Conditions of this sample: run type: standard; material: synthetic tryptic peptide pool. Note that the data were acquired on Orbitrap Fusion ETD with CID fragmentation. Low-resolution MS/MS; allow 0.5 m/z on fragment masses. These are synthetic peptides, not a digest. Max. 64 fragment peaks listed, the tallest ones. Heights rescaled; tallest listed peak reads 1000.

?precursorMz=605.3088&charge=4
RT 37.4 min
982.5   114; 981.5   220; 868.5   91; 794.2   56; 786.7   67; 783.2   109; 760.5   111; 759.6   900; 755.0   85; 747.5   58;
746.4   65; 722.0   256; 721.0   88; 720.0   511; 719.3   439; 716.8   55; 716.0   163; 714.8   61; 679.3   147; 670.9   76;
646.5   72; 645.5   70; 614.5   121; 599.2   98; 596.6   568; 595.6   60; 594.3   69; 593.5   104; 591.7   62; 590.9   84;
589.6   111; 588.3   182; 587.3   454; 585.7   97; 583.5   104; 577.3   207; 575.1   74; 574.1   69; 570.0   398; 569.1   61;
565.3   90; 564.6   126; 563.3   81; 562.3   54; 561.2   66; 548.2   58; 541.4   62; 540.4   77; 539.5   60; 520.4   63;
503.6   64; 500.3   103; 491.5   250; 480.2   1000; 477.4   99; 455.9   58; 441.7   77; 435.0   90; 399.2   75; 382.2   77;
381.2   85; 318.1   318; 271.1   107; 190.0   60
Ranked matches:
* AAIQLHEFAPLVEYGC[Carbamidomethyl]HGHLR (confident)
Modified residues: carbamidomethylation on C16 | Chemical formula: C109H164N32O29S | Precursor error: -0.1 ppm | Cleavages seen: 9 of 20 | Observed mass: 2417.206 Da | Termini: one end was not made by the enzyme
Fragment ions: {"271.1": "y2-NH3", "318.1": "b6^2", "455.9": "b8^2", "480.2": "y12^3", "491.5": "b9^2", "500.3": "y8^2", "587.3": "b11-H2O^2", "596.6": "b11^2", "614.5": "y10^2", "670.9": "y11^2", "679.3": "y17^3", "719.3": "y12^2", "722.0": "y18^3", "755.0": "y13^2", "759.6": "y19^3", "783.2": "b14-H2O^2 or y20^3", "981.5": "b9", "982.5": "b9 13C"}